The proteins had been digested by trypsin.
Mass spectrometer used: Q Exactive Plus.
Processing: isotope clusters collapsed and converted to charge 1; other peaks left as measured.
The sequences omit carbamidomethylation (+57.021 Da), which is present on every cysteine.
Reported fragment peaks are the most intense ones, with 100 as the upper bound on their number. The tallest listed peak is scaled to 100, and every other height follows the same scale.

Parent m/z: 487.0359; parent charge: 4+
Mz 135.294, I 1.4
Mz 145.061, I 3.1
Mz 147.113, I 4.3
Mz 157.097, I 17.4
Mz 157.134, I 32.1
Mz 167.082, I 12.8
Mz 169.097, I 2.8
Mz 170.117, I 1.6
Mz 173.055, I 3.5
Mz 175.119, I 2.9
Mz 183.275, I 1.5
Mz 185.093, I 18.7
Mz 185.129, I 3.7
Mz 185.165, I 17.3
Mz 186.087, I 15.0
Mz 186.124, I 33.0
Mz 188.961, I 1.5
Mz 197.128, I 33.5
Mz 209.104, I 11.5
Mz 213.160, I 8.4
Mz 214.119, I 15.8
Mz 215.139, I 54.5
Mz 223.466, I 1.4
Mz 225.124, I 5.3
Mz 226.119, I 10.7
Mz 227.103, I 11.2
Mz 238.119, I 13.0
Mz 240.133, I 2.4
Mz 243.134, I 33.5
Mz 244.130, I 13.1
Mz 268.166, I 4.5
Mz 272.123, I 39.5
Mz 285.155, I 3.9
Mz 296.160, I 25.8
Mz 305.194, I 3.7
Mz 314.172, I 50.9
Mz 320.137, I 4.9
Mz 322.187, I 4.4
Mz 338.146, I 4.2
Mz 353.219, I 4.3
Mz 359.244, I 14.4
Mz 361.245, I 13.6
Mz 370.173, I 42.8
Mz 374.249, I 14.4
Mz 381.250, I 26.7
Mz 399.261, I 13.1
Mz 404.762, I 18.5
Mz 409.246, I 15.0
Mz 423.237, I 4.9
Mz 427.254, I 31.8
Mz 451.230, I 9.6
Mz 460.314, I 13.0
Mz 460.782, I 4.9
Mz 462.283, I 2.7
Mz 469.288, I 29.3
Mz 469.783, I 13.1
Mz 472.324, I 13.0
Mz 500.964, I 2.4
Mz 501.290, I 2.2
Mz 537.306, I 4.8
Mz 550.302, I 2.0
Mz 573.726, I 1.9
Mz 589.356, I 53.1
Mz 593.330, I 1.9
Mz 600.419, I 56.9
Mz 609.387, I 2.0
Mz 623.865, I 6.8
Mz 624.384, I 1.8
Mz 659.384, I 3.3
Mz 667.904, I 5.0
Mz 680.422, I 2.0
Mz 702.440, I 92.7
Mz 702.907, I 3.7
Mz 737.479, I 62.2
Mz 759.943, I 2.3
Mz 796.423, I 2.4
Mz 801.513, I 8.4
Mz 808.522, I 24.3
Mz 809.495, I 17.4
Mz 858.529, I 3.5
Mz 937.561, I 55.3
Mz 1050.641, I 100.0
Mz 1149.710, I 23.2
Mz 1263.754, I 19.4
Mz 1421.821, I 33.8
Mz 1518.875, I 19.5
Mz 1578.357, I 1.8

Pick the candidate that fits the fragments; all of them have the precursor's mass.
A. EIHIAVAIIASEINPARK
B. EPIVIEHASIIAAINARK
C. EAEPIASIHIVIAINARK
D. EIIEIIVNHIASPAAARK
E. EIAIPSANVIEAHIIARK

EIAIPSANVIEAHIIARK, candidate E. Ion matches (b and y): 3 for A, 3 for B, 4 for C, 3 for D and 19 for E.

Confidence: 0.99
Peak identities: [(147.113, "y1"), (374.249, "y3"), (600.419, "y5"), (737.479, "y6"), (808.522, "y7"), (404.762, "y7 2+"), (937.561, "y8"), (469.288, "y8 2+"), (1050.641, "y9"), (1149.710, "y10"), (1263.754, "y11"), (667.904, "y12 2+"), (1421.821, "y13"), (1518.875, "y14"), (759.943, "y14 2+"), (243.134, "b2"), (314.172, "b3"), (427.254, "b4"), (796.423, "b8"), (623.865, "y11-NH3 2+"), (659.384, "y12-NH3 2+"), (702.907, "y13-NH3 2+"), (225.124, "b2-H2O"), (296.160, "b3-H2O"), (409.246, "b4-H2O"), (593.330, "b6-H2O"), (215.139, "a2"), (399.261, "a4"), (157.097, "int(PS-CO)"), (157.134, "int(IA-CO)"), (167.082, "int(PS-H2O)"), (185.093, "int(PS)"), (185.129, "int(IA)"), (185.165, "int(VI-CO)"), (186.087, "int(AN)"), (186.124, "int(NV-CO)"), (209.104, "int(AH)"), (213.160, "int(VI)"), (214.119, "int(NV)"), (285.155, "int(ANV)"), (320.137, "int(EAH-H2O)"), (322.187, "int(AHI)"), (338.146, "int(EAH)"), (370.173, "int(PSAN)"), (451.230, "int(IEAH)")]